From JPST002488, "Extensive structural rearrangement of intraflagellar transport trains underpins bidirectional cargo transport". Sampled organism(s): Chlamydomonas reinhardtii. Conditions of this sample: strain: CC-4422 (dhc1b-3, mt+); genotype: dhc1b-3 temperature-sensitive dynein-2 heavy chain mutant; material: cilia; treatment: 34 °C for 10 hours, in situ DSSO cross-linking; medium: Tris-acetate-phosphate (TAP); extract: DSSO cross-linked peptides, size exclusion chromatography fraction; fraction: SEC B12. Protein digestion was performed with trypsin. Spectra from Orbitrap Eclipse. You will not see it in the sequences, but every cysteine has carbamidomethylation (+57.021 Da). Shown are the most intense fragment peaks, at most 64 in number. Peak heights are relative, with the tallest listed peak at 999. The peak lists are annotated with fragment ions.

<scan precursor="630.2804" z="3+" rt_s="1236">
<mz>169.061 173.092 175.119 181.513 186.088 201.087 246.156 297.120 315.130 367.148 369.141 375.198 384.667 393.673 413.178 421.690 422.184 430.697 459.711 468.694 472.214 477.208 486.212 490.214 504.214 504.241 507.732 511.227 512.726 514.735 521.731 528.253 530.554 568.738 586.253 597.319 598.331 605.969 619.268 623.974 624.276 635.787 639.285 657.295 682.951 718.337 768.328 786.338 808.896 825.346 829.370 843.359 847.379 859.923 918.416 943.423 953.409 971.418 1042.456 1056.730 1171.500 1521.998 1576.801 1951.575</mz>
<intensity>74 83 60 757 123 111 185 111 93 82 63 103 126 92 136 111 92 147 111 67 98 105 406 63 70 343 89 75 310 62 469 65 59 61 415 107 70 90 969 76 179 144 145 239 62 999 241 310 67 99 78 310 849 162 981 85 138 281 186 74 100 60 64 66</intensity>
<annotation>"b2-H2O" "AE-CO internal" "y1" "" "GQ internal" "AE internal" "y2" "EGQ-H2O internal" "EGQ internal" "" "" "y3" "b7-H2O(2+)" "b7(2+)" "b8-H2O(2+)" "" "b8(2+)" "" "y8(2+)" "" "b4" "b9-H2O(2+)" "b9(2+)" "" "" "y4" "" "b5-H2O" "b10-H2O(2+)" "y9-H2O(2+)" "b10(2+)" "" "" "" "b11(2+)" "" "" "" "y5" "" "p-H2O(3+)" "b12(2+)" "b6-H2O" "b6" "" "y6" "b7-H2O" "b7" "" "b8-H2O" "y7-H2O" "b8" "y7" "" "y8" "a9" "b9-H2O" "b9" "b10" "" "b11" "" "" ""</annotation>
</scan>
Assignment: EGREGQEGQAEVDEEAR
Estimated confidence: 99%
Chemical formula: C73H117N25O34 | Monoisotopic mass: 1887.8195 Da | Precursor mass error: -0.1 ppm | Intensity explained: 80% | Cleavages seen: 12 of 16 | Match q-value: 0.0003 | Protein: Geranylgeranyl transferase type-2 subunit alpha (CHLRE_07g339350v5, A0A2K3DKE7) | Location: 315-331 | Organism: Chlamydomonas reinhardtii | Stretches of unproven order: E1-E4, G5-Q6